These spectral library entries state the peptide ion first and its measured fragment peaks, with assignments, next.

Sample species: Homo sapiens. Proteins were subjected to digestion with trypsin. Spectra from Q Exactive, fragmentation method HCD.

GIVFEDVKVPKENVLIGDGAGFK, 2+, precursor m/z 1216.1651
120.081 4 immonium F
129.102 11 y_1-H2O
135.182 5
143.118 5 a_2
160.528 4
171.113 10 b_2
225.159 5
228.171 4 int VK
247.144 4 int VF
270.181 28 b_3
277.118 5 int FE
294.181 4 y_2
351.202 11 y_3
376.186 4 int VFE
392.145 14 int FED
417.249 7 b_4
422.239 5 y_4
463.218 5
479.260 42 y_5
491.213 18 int VFED
518.297 3 a_5
546.292 7 b_5
568.308 4 int PKENV
590.282 5
594.287 7 y_6
643.307 6 b_6-H2O
647.302 8
651.308 46 y_7
661.318 23 b_6
681.391 6 int PKENVL
715.365 4
718.376 7
722.892 6 y_14 2+
732.391 9 a_7
742.375 5 b_7-H2O
760.386 29 b_7
764.392 19 y_8
794.475 14
817.444 4
836.473 5 y_16 2+
877.476 16 y_9
886.008 10 y_17 2+
888.481 9 b_8
943.521 4 y_18 2+
959.555 6 a_9
966.524 11
969.539 12 b_9-H2O
976.544 3 y_10
987.549 77 b_9
1081.576 5 y_20 2+
1090.588 8 y_11
1094.583 5
1207.159 6 precursor-H2O 2+
1207.659 11 precursor-NH3 2+
1219.629 6 y_12
1298.672 5
1426.767 6 y_14-H2O
1427.763 6 y_14-NH3
1444.776 100 y_14
1543.846 23 y_15
1667.935 4 b_15
1671.942 13 y_16
1781.022 7 b_16
1953.070 5 b_18
Match probability: 0.99

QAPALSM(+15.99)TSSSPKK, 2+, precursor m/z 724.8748
110.072 4
129.102 11 y_1-H2O
130.086 4 y_1-NH3
141.102 6 int AP-CO
147.113 8 y_1
154.097 11
155.081 16
169.097 16 int AP
172.108 27 a_2
175.119 6
182.092 21 b_2-H2O
183.076 4 b_2-NH3
200.103 15 b_2
200.139 3
208.861 3
226.155 14 int PK
275.207 3 y_2
280.129 15 b_3-NH3
282.181 9 int PAL
297.155 4 b_3
323.171 6
350.133 4
350.182 3 b_4-H2O
351.166 19 b_4-NH3
372.260 13 y_3
375.234 8
459.292 4 y_4
464.248 4 b_5-NH3
541.281 6 y_10 2+
546.323 4 y_5
576.799 3 y_11 2+
593.326 17 y_12-CH4SO 2+
616.319 9
625.325 100 y_12 2+
633.356 7 y_6
660.845 6 y_13 2+
674.333 4
674.823 5
680.334 4
680.825 3
683.340 5
683.868 13
684.313 3
689.339 7
689.831 3
698.344 6
707.347 3
715.868 34 precursor-H2O 2+
734.404 11 y_7
817.442 6 y_8-CH4SO
860.377 3
878.390 3
881.439 9 y_8
904.472 21 y_9-CH4SO
950.454 5 y_9-H2O
968.470 41 y_9
1017.554 10 y_10-CH4SO
1081.554 18 y_10
1088.597 6 y_11-CH4SO
1103.531 3
1152.589 12 y_11
1185.646 34 y_12-CH4SO
1231.629 3 y_12-H2O
1249.644 53 y_12
Match probability: 0.99

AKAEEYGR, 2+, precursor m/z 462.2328
110.071 3
112.087 2 immonium R-NH3
129.102 95
147.112 2
155.118 5
158.092 3 y_1-NH3
167.055 2
175.119 10 y_1
183.113 10 b_2-NH3
187.107 2
200.139 10 b_2
201.086 2 int AE
201.123 7
207.088 2
207.972 1
211.107 2
212.139 2
228.134 5
230.113 2
232.140 2 y_2
245.124 3
248.160 3
253.165 3 b_3-H2O
255.144 3
266.160 2
271.176 4 b_3
272.172 2
303.213 4
303.882 2
319.137 2
330.129 2 int AEE
341.018 1
357.177 2
359.028 23
378.176 3 y_3-NH3
395.203 9 y_3
418.199 4 y_7-NH3 2+
426.713 10 y_7 2+
429.088 6
429.725 5
443.715 3
444.210 5
444.251 2
452.719 3
477.266 5
521.283 2
522.284 2
524.245 12 y_4
576.335 4
611.252 3
635.276 2 y_5-H2O
653.287 24 y_5
676.321 2
682.289 2
687.365 3
694.335 4
706.312 2 y_6-H2O
724.324 100 y_6
852.419 2 y_7
Match probability: 0.99